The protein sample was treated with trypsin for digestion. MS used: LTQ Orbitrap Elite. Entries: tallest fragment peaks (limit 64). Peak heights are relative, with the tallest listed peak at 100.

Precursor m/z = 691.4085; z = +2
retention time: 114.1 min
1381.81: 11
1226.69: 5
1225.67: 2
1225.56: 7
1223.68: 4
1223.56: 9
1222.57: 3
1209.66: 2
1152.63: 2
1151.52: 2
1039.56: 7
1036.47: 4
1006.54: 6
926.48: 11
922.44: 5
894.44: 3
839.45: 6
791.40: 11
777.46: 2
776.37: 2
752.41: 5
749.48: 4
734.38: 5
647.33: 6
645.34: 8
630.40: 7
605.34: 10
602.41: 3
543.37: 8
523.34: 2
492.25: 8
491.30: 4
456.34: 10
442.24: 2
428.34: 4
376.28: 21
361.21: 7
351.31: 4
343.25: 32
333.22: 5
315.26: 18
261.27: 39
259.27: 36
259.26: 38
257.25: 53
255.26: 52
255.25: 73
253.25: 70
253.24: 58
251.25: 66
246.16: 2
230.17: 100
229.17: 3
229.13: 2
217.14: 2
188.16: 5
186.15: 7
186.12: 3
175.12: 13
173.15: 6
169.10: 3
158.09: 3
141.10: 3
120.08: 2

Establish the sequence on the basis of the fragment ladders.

Precursor: m/z 691.4085; charge: 2+; neutral mass: 1380.802 Da.

y ladder, starting at 19.018 for water plus a proton, read from the C-terminus:
y1 376.28: +357.26 = K(+229.16)
y2 491.30: +115.02 = D
y3 605.34: +114.04 = N
y4 752.41: +147.07 = F
y5 839.45: +87.04 = S
y6 926.48: +87.03 = S
y7 1039.56: +113.08 = L/I
The last y ion falls 342.25 short of MH+, which corresponds to L/I with the terminal +229.16

b-ion series, N-terminus onward, starting at 1.007 (a proton):
b1 343.25: +342.24 = L/I with the terminal +229.16
b2 456.34: +113.09 = L/I
b3 543.37: +87.03 = S
b4 630.40: +87.03 = S
b5 777.46: +147.06 = F
b7 1006.54: +229.08 = a gap, perhaps D + N
Last b ion to MH+ minus water: 357.26 = K(+229.16)

[+229.1629]-LISSFNDK[+229.1629] is the matched peptide, and its calculated mass is 1380.802 Da. Note that the steps do not separate L from I.

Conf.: confident
Annotated peaks: immonium F (120.08) | intact tag (230.17) | a1 (315.26) | b1 (343.25) | y1 (376.28) | a2 (428.34) | b2 (456.34) | y2 (491.30) | b3 (543.37) | a4 (602.41) | y3 (605.34) | b4 (630.40) | a5 (749.48) | y4 (752.41) | b5 (777.46) | y5 (839.45) | y6 (926.48) | b7 (1006.54) | y7 (1039.56) | parent (1381.81)